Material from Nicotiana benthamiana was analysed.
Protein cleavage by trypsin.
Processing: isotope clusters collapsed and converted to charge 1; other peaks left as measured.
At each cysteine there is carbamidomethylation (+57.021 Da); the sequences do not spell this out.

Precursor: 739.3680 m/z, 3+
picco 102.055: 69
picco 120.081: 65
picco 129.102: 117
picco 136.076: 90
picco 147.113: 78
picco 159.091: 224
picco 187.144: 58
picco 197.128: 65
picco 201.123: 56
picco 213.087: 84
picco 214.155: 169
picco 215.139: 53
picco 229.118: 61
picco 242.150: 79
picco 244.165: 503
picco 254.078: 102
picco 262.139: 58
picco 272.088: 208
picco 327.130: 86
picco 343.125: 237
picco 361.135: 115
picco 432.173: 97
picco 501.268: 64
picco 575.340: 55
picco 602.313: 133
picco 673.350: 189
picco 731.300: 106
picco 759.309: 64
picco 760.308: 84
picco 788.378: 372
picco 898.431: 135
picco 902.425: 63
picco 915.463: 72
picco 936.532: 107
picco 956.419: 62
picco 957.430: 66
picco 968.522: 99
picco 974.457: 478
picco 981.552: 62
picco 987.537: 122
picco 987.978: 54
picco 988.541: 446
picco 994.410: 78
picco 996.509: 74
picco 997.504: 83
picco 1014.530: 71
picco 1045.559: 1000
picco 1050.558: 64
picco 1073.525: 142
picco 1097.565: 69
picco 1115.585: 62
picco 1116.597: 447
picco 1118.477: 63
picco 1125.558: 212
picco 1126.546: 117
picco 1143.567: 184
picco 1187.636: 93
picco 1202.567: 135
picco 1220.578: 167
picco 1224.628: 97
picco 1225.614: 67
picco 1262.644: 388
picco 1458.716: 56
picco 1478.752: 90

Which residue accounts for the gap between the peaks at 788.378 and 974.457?
Observed 186.079, residue mass 186.079, matched to tryptophan (W).

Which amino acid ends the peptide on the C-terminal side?
That is lysine (K).

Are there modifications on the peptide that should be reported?
Yes. Modification list: oxidation on M4.

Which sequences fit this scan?
QISM[+15.9949]KPDVVEVWDATAADPK - 99%

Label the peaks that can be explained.
147.11: y1, 244.17: y2, 501.27: y5, 602.31: y6, 673.35: y7, 788.38: y8, 974.46: y9, 1073.53: y10, 1202.57: y11, 987.98: y18^2, 242.15: b2, 915.46: b8, 1014.53: b9, 1143.57: b10, 129.10: y1-H2O, 957.43: y9-NH3, 898.43: b8-NH3, 996.51: b9-H2O, 997.50: b9-NH3, 1125.56: b10-H2O, 1126.55: b10-NH3, 1224.63: b11-H2O, 1225.61: b11-NH3, 214.16: a2, 201.12: IS internal, 213.09: PD internal, 229.12: VE internal, 102.06: immonium E, 159.09: immonium W

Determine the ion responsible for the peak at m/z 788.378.
You are looking at y8 at m/z 788.378, which corresponds to the last 8 residues (DATAADPK), charge 1+.

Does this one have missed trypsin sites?
No missed sites.

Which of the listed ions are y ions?
y1, y2, y5, y6, y7, y8, y9, y10, y11 and y18.